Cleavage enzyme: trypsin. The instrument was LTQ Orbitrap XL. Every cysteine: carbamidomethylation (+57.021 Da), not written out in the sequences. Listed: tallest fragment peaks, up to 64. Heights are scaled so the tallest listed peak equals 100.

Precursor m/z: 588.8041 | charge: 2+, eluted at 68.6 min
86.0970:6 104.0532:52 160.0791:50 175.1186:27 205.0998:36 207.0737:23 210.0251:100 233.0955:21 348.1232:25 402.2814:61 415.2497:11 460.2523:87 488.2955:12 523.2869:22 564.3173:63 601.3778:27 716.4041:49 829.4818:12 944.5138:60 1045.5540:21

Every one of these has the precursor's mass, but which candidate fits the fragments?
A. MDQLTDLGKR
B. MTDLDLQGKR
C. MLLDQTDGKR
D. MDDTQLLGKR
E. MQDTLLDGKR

Answer: B

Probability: 0.99
Interpreted peaks:
imm(L/I)	86.10
imm(M)	104.05
y1	175.12
a2	205.10
b2	233.10
b3	348.12
y7 2+	415.25
y4	488.30
y9 2+	523.29
y5	601.38
y6	716.40
y7	829.48
y8	944.51
y9	1045.55